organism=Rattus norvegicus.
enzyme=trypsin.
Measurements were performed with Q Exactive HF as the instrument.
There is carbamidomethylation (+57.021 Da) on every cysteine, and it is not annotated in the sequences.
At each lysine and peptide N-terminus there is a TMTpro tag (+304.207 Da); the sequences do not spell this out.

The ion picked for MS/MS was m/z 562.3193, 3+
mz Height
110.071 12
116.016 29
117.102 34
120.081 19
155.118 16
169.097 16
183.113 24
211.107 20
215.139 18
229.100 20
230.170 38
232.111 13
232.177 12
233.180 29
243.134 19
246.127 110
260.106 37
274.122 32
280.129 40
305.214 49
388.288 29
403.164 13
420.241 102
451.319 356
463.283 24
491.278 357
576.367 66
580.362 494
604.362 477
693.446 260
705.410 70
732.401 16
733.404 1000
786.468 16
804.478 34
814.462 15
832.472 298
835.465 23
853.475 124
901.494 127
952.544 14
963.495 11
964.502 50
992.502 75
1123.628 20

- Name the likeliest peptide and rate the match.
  {"DAIEVCLEK": 0.99}

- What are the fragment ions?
  451.319	y1
580.362	y2
693.446	y3
853.475	y4
952.544	y5
420.241	b1
491.278	b2
604.362	b3
733.404	b4
832.472	b5
992.502	b6
835.465	y4-H2O
814.462	b5-H2O
463.283	a2
576.367	a3
705.410	a4
804.478	a5
964.502	a6
215.139	internal IE-CO
232.111	internal VC-CO
243.134	internal IE
246.127	internal CL-CO
260.106	internal VC
274.122	internal CL
403.164	internal CLE
305.214	cleaved tag